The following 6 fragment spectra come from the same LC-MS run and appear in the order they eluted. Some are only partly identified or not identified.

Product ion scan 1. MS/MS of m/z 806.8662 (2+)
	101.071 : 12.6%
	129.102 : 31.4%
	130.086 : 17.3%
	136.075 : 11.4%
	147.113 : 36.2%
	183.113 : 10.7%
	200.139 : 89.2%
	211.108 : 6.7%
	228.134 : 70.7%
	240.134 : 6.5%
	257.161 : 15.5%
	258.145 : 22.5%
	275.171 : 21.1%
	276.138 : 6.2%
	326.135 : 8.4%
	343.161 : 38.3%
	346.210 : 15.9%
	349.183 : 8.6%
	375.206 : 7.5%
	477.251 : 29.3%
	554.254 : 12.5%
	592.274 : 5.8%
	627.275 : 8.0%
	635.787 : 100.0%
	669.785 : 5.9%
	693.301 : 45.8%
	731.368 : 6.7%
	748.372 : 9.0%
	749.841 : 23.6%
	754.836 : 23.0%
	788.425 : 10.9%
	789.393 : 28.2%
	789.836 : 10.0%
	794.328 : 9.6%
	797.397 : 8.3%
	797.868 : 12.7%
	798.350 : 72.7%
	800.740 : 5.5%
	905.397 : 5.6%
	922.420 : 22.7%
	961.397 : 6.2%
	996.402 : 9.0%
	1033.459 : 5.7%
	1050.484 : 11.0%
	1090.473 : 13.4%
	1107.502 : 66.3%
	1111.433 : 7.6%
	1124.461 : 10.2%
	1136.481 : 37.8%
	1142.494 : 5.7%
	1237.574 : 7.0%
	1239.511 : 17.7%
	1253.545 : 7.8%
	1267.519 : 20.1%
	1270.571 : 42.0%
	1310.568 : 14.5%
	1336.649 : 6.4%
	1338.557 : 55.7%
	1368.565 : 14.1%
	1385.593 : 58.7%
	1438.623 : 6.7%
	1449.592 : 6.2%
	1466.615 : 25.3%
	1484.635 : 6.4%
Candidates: {"NLDYGQC(pam)RDMAQK": 0.75, "something else": 0.25}
Precursor neutral mass: 1611.718 Da
Peak annotations: 101.07: Q immonium, 129.10: y1-H2O, 130.09: y1-NH3, 136.08: Y immonium, 147.11: y1, 200.14: a2, 211.11: b2-NH3, 228.13: b2, 257.16: y2-H2O, 258.15: y2-NH3, 275.17: y2, 326.14: b3-NH3, 343.16: b3, 346.21: y3, 477.25: y4, 554.25: y9²⁺, 592.27: y5, 627.28: y10-NH3²⁺, 635.79: y10²⁺, 669.79: b11²⁺, 693.30: y11²⁺, 748.37: y6, 749.84: y12²⁺, 798.35: precursor-NH3²⁺, 905.40: y7-NH3, 922.42: y7, 1033.46: y8-NH3, 1050.48: y8, 1090.47: y9-NH3, 1107.50: y9, 1136.48: b9, 1253.55: y10-NH3, 1267.52: b10, 1270.57: y10, 1310.57: a11, 1338.56: b11, 1368.57: y11-NH3, 1385.59: y11, 1438.62: a12, 1449.59: b12-NH3, 1466.62: b12

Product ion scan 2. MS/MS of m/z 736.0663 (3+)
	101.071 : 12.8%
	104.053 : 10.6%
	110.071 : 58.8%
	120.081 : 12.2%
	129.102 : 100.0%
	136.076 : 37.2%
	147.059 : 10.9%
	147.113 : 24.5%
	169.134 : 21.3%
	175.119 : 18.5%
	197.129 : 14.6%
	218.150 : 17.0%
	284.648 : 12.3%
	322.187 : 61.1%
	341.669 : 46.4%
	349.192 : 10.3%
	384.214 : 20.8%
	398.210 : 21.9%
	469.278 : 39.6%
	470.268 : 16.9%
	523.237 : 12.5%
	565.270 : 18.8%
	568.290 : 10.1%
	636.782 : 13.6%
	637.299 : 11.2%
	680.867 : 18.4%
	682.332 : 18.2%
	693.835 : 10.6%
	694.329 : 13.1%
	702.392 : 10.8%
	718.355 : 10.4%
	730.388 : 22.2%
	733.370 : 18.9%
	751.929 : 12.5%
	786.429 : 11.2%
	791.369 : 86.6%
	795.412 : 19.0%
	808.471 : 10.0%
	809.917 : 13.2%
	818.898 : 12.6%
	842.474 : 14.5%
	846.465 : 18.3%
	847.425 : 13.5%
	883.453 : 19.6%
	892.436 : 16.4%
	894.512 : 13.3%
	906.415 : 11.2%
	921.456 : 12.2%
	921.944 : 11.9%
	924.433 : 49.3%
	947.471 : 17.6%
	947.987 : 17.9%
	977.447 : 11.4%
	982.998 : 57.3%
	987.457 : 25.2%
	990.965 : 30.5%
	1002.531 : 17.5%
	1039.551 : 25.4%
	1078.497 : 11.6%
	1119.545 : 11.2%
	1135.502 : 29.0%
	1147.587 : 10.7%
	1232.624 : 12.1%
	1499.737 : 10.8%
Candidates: {"KLAQFEASRLTDLPIC(pam)MAK": 0.90}
PTMs: propionamide on C16
Calculated mass: 2205.1650 Da
Protein: Formate--tetrahydrofolate ligase (fhs, B2UN63)
Taxon: Akkermansia muciniphila
Precursor neutral mass: 2205.177 Da
Stretches of unproven order: E6-D12, P14-I15
Peak annotations: 101.07: Q immonium, 104.05: M immonium, 120.08: F immonium, 129.10: y1-H2O, 147.11: y1, 218.15: y2, 349.19: y3, 523.24: y4, 680.87: b12²⁺, 730.39: precursor-NH3³⁺, 733.37: y6, 809.92: y14²⁺, 842.47: b15²⁺, 846.47: y7, 883.45: y15²⁺, 947.47: y16²⁺, 983.00: y17²⁺, 1039.55: y18²⁺

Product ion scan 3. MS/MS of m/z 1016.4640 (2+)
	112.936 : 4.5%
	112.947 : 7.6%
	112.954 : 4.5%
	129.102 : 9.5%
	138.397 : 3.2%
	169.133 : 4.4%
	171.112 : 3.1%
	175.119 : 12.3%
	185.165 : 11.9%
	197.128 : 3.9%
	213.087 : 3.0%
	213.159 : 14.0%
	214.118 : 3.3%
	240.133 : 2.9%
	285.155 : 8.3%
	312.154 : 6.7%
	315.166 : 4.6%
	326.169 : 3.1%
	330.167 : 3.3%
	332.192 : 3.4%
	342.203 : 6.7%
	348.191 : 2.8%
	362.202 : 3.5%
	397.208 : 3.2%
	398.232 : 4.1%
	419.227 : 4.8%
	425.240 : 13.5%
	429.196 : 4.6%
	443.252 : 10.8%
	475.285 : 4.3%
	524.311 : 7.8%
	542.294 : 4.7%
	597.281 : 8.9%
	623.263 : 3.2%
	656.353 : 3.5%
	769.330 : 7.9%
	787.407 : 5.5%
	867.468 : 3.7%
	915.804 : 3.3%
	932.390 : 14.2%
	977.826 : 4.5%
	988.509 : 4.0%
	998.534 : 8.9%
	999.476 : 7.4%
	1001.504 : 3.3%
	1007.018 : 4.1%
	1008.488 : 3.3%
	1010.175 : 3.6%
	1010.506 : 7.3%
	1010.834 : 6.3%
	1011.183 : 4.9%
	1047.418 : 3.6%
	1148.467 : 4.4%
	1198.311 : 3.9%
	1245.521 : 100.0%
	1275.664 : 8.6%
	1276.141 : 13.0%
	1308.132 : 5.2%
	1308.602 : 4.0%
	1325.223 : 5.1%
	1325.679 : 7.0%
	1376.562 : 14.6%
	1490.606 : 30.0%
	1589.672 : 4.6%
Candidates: {"LVETVNMPTDYGDFTC(pam)R": 0.70, "something else": 0.30}
Precursor neutral mass: 2030.913 Da
Peak annotations: 175.12: y1, 185.17: a2, 213.16: b2, 214.12: internal VN, 312.15: internal VET-H2O, 315.17: internal TVN, 330.17: internal VET, 342.20: b3, 425.24: b4-H2O, 443.25: b4, 524.31: b5-H2O, 597.28: y4, 623.26: y10²⁺, 769.33: y6, 787.41: b7, 932.39: y7, 1047.42: y8, 1148.47: y9, 1245.52: y10, 1376.56: y11, 1490.61: y12, 1589.67: y13

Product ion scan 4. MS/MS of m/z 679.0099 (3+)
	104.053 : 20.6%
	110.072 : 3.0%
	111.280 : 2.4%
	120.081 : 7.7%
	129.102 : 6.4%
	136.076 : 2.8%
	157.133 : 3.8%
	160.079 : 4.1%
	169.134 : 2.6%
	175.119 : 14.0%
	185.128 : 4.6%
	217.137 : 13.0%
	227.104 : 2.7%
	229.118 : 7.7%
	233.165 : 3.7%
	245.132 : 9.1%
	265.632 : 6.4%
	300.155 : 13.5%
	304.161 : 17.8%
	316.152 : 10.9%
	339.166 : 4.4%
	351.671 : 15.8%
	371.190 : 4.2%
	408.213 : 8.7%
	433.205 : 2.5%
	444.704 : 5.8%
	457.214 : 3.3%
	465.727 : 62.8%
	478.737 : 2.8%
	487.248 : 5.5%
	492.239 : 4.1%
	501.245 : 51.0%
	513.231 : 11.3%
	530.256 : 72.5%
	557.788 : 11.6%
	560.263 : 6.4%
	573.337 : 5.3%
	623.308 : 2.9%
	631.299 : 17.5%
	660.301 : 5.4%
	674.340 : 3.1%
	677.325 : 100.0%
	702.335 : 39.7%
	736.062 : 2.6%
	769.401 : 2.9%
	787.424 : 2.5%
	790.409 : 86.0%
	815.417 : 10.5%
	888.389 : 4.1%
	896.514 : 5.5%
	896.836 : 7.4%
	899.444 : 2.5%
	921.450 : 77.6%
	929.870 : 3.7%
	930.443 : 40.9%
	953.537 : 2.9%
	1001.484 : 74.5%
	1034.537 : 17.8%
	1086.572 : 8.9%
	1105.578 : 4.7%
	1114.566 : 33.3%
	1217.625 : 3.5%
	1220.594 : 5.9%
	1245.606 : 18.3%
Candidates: {"C(pam)RTQAALDALMIFPEER": 0.70, "something else": 0.30}
Precursor neutral mass: 2034.008 Da
Peak annotations: 104.05: M immonium, 120.08: F immonium, 157.13: internal AL-CO, 175.12: y1, 185.13: internal AL, 217.14: internal LM-CO, 227.10: internal PE, 229.12: internal LD, 245.13: internal LM, 265.63: y4²⁺, 300.16: internal ALD, 304.16: y2, 316.15: b5²⁺, 339.17: y5²⁺, 351.67: b6²⁺, 371.19: internal AALD, 408.21: b7²⁺, 433.21: y3, 457.21: b8-NH3²⁺, 465.73: b8²⁺, 492.24: b9-H2O²⁺, 501.25: b9²⁺, 513.23: y4-NH3, 530.26: y4, 557.79: b10²⁺, 560.26: b4, 623.31: b11²⁺, 631.30: b5, 660.30: y5-NH3, 674.34: a6, 677.33: y5, 702.34: b6, 787.42: a7, 790.41: y6, 815.42: b7, 921.45: y7, 930.44: b8, 1001.48: b9, 1034.54: y8, 1086.57: a10, 1105.58: y9, 1114.57: b10, 1220.59: y10, 1245.61: b11

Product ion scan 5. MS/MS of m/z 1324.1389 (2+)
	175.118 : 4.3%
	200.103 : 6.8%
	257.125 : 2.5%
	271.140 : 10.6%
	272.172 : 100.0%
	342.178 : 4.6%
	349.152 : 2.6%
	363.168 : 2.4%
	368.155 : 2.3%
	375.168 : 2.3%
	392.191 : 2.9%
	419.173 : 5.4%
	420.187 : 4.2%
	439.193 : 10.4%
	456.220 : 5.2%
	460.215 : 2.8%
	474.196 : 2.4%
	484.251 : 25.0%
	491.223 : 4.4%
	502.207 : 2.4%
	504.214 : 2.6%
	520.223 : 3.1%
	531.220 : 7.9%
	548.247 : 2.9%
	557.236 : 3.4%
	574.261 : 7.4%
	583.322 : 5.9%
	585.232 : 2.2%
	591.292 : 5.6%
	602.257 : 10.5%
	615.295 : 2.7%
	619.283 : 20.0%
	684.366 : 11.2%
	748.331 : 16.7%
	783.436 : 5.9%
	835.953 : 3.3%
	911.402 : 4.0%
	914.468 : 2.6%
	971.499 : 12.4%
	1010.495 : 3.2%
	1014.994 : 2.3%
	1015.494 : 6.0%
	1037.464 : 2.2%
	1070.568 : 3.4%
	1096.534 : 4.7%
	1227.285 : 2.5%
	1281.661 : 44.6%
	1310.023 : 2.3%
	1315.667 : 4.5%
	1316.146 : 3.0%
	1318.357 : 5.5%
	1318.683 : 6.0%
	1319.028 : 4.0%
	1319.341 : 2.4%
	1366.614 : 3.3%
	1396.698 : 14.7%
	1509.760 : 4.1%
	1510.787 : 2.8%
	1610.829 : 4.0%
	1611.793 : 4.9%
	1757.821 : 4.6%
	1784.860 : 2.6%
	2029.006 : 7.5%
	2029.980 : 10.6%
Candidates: {"AQAANYPFC(pam)TIDPNVGMVTVPDPR": 0.90}
PTMs: propionamide on C9
Calculated mass: 2646.2570 Da
Protein: Ribosome-binding ATPase YchF (ychF, B2UNH1)
Taxon: Akkermansia muciniphila
Precursor neutral mass: 2646.263 Da
Stretches of unproven order: A1-Q2, P7-F8, P13-N14, P21-D22
Peak annotations: 175.12: y1, 200.10: b2, 257.13: internal AAN, 271.14: b3, 272.17: y2, 342.18: b4, 349.15: internal ANY, 375.17: internal NYP, 419.17: internal PFC(pam), 420.19: internal AANY, 439.19: b5-NH3, 456.22: b5, 484.25: y4, 504.21: internal C(pam)TID, 520.22: internal PFC(pam)T, 583.32: y5, 591.29: a6, 602.26: b6-NH3, 619.28: b6, 684.37: y6, 748.33: internal PFC(pam)TID, 783.44: y7, 914.47: y8, 971.50: y9, 1014.99: y18²⁺, 1037.46: b9, 1070.57: y10, 1096.53: y19²⁺, 1281.66: y12, 1366.61: b12, 1396.70: y13, 1509.76: y14, 1610.83: y15, 1784.86: y16, 2029.01: y18

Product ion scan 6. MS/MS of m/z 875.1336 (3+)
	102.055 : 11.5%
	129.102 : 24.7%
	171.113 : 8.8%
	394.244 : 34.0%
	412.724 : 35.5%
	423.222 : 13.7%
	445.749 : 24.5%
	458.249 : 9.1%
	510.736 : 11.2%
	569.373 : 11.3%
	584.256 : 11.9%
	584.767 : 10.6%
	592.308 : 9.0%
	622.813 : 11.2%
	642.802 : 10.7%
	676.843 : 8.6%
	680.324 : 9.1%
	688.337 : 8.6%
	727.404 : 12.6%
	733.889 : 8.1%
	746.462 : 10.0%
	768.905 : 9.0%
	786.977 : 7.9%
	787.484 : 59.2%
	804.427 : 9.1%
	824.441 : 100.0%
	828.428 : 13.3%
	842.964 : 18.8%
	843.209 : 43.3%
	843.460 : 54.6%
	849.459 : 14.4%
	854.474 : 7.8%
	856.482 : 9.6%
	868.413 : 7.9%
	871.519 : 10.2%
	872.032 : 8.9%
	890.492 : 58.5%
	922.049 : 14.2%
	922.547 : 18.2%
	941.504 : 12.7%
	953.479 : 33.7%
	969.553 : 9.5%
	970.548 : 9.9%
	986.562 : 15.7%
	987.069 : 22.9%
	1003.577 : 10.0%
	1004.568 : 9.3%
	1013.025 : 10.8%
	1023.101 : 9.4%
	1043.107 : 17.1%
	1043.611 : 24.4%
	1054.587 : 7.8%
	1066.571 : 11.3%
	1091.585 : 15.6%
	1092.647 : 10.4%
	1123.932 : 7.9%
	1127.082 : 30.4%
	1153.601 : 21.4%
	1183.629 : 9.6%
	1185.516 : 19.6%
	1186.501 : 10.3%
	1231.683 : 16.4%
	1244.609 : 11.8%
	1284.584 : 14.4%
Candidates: {"C(pam)LSALESLGLDALLSIEPPTAPWR": 0.35, "something else": 0.65}
Precursor neutral mass: 2622.379 Da
Peak annotations: 102.06: E immonium, 412.72: y7²⁺, 458.25: y3, 688.34: b6, 824.44: y7, 953.48: y8, 1066.57: y9, 1153.60: y10, 1244.61: b12

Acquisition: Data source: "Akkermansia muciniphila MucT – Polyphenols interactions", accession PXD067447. Sample origin: Akkermansia muciniphila ATCC BAA-835. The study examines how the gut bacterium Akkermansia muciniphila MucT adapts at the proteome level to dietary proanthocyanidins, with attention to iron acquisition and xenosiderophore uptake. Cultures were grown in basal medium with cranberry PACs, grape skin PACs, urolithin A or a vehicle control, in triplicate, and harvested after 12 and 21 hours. Recorded for this sample: strain: MucT (ATCC BAA-835); material: cells; medium: basal medium; treatment: vehicle control; time: 12 h. The peptides result from digestion with trypsin. Spectra were acquired by HCD fragmentation; the instrument was Orbitrap Exploris 480.